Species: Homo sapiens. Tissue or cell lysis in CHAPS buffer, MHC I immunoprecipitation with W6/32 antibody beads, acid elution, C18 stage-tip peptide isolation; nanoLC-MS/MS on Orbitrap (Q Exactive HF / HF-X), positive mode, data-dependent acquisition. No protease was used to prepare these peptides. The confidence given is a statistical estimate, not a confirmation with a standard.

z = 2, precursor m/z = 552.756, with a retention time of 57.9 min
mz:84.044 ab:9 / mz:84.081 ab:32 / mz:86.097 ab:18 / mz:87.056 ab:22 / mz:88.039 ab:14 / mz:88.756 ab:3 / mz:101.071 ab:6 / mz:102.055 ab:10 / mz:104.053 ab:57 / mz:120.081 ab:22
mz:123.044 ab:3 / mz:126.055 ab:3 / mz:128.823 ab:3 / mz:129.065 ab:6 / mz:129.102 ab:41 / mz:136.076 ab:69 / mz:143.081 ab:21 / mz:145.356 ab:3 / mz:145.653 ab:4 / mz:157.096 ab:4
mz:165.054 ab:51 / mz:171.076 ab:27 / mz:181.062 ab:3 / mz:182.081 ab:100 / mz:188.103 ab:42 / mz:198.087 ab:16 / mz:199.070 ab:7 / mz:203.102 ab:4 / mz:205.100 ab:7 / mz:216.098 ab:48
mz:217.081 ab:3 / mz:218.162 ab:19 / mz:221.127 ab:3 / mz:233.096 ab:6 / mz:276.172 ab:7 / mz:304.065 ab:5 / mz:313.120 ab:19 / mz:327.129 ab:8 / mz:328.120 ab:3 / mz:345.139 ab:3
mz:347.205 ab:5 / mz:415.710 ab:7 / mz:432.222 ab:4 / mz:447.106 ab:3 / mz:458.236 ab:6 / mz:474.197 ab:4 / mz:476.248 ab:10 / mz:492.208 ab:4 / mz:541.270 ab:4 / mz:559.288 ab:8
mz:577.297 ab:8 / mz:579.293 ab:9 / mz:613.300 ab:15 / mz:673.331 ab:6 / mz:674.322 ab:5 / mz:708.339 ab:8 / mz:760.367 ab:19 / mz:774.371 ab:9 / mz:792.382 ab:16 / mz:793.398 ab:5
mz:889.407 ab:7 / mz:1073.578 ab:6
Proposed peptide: NTEFKATMY
Match probability: 99%
Formula: C49H73N11O16S | Calculated monoisotopic mass: 1103.4957 Da | Share of listed intensity explained: 65% | Cleavages seen: 5 of 8 | Source protein: Interferon-induced protein with tetratricopeptide repeats 3 (IFIT3, O14879) | Species: Homo sapiens | Order taken from the database: N1-T2, K5-T7
Interpreted peaks:
mz:84.044 ab:9 = immonium E-H2O / mz:84.081 ab:32 = immonium K-NH3 / mz:86.097 ab:18 = unassigned / mz:87.056 ab:22 = a1 / mz:88.039 ab:14 = unassigned / mz:88.756 ab:3 = unassigned / mz:101.071 ab:6 = unassigned / mz:102.055 ab:10 = immonium E / mz:104.053 ab:57 = immonium M / mz:120.081 ab:22 = immonium F
mz:123.044 ab:3 = unassigned / mz:126.055 ab:3 = unassigned / mz:128.823 ab:3 = unassigned / mz:129.065 ab:6 = unassigned / mz:129.102 ab:41 = unassigned / mz:136.076 ab:69 = immonium Y / mz:143.081 ab:21 = unassigned / mz:145.356 ab:3 = unassigned / mz:145.653 ab:4 = unassigned / mz:157.096 ab:4 = unassigned
mz:165.054 ab:51 = unassigned / mz:171.076 ab:27 = unassigned / mz:181.062 ab:3 = unassigned / mz:182.081 ab:100 = y1 / mz:188.103 ab:42 = a2 / mz:198.087 ab:16 = b2-H2O / mz:199.070 ab:7 = b2-NH3 / mz:203.102 ab:4 = unassigned / mz:205.100 ab:7 = internal TM-CO / mz:216.098 ab:48 = b2
mz:217.081 ab:3 = unassigned / mz:218.162 ab:19 = unassigned / mz:221.127 ab:3 = unassigned / mz:233.096 ab:6 = internal TM / mz:276.172 ab:7 = internal FK / mz:304.065 ab:5 = unassigned / mz:313.120 ab:19 = y2 / mz:327.129 ab:8 = b3-H2O / mz:328.120 ab:3 = unassigned / mz:345.139 ab:3 = b3
mz:347.205 ab:5 = internal FKA / mz:415.710 ab:7 = unassigned / mz:432.222 ab:4 = unassigned / mz:447.106 ab:3 = unassigned / mz:458.236 ab:6 = unassigned / mz:474.197 ab:4 = b4-H2O / mz:476.248 ab:10 = internal EFKA / mz:492.208 ab:4 = b4 / mz:541.270 ab:4 = unassigned / mz:559.288 ab:8 = unassigned
mz:577.297 ab:8 = unassigned / mz:579.293 ab:9 = unassigned / mz:613.300 ab:15 = y5 / mz:673.331 ab:6 = b6-H2O / mz:674.322 ab:5 = unassigned / mz:708.339 ab:8 = unassigned / mz:760.367 ab:19 = y6 / mz:774.371 ab:9 = b7-H2O / mz:792.382 ab:16 = b7 / mz:793.398 ab:5 = unassigned
mz:889.407 ab:7 = y7 / mz:1073.578 ab:6 = unassigned